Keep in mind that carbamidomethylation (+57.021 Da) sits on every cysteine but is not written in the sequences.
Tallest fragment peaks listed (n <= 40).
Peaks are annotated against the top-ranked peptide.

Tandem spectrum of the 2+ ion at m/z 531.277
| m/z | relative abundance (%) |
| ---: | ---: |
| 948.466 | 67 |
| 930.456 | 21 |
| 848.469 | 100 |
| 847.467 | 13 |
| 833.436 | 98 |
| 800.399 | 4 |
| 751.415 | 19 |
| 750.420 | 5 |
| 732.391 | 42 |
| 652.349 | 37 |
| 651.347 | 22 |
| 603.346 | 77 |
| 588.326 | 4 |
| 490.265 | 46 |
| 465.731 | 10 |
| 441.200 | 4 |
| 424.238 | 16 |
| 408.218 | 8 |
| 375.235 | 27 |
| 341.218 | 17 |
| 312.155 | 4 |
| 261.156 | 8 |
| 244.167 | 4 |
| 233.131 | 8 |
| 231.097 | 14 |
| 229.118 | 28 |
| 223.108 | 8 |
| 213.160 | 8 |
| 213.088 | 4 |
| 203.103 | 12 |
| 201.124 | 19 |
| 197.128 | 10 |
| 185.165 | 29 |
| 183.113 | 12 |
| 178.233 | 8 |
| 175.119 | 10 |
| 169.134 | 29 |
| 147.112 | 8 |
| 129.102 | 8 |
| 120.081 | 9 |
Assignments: 175.119 y1 +R | 375.235 y3 +SL | 490.265 y4 +D | 603.346 y5 +I | 732.391 y6 +E | 833.436 y7 +T | 948.466 y8 +D | 229.118 b2 +LD | 408.218 y7-H2O++ | 930.456 y8-H2O | 465.731 y8-H2O++ | 312.155 b3-H2O | 441.200 b4-H2O | 201.124 a2 | 203.103 internal TE-CO | 213.088 internal TE-H2O | 231.097 internal TE
Interpretation: LDTEIDSLR (prob. 99%)
Modifications: none
Calculated mass: 1060.5401 Da
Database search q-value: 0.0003

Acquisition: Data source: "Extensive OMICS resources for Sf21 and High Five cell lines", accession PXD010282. Species listed for the study: Spodoptera frugiperda and Trichoplusia ni. Recorded for this sample: strain: High Five; material: cells; extract: tryptic peptides, high pH reversed-phase prefractionated; method: MaxQuant Andromeda peak list, HCD FTMS. Proteolysis: trypsin. Note that fragments of known charge are reported as if singly charged.